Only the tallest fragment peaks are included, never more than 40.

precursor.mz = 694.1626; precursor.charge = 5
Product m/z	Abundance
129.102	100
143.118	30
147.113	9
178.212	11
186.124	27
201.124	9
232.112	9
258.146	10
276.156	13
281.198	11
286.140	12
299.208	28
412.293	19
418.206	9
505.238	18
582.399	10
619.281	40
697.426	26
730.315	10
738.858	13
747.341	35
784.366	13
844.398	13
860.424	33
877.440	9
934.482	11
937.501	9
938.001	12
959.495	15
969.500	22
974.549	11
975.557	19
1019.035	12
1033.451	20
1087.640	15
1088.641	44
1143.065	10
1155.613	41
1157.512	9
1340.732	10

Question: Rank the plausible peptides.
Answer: {"GKIIGIDLGTTNSC[Carbamidomethyl]VAIM[Oxidation]EHGKPVVIQNSEGGR": "99%"}

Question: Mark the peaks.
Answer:
mz,ion
418.206,y4
505.238,y5
619.281,y6
747.341,y7
860.424,y8
959.495,y9
1155.613,y11
1340.732,y13
877.440,y16++
969.500,y18++
1019.035,y19++
186.124,b2
299.208,b3
412.293,b4
582.399,b6
697.426,b7
730.315,y7-NH3
937.501,y18-CH4SO++
281.198,b3-H2O
286.140,internal-GID
938.001,y18-CH4SO++ M+1

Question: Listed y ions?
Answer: y4, y5, y6, y7, y8, y9, y11, y13, y16, y18 and y19.

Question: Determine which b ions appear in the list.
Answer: b2, b3, b4, b6 and b7.

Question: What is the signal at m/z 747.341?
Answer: Ion: y7. m/z: 747.341. Corresponds to the last 7 residues (QNSEGGR), charge 1+.

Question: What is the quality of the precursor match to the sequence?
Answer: Theory gives m/z 694.1614; the error is then +1.7 ppm.